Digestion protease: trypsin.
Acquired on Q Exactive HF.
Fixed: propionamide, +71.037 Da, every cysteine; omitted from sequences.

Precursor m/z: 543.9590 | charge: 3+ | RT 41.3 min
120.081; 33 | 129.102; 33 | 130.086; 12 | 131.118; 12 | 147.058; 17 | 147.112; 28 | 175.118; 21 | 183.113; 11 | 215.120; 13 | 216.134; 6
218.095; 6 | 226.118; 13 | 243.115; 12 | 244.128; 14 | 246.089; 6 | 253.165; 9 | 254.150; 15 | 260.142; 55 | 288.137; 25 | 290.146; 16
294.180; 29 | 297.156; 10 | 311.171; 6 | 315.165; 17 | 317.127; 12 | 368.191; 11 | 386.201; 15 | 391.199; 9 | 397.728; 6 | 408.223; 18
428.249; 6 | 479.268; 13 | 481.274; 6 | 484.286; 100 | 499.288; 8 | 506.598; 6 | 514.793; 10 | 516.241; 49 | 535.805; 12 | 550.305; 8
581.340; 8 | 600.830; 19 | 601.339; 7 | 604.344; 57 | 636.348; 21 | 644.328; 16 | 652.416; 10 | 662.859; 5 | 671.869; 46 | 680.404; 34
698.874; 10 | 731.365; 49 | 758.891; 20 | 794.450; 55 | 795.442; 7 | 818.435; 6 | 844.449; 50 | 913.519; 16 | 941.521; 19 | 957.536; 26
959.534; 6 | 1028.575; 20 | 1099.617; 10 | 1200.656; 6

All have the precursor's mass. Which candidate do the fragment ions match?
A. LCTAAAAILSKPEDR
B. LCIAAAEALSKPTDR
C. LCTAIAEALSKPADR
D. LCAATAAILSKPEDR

The peptide is LCAATAAILSKPEDR (D). Matched b and y ions: 15 for A, 6 for B, 5 for C and 18 for D.

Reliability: 0.99
Explained peaks:
175.118  y1
226.118  AAT-H2O internal
244.128  AAT internal
260.142  a2
288.137  b2
290.146  y2
315.165  AATA internal
317.127  CAA internal
479.268  y8 2+
514.793  y9 2+
516.241  y4
550.305  y10 2+
600.830  y11 2+
636.348  y12 2+
644.328  y5
662.859  y13-H2O 2+
671.869  y13 2+
731.365  y6
758.891  y14 2+
844.449  y7
957.536  y8
1028.575  y9
1099.617  y10
1200.656  y11
Further peaks fit a co-eluting peptide: LRVDPVNFK/2 at m/z 544.32, with y1 147.112, y2 294.180, y3 408.223, b4 484.286, b5 581.340, y5 604.344, b6 680.404, b7 794.450, y7 818.435, b8 941.521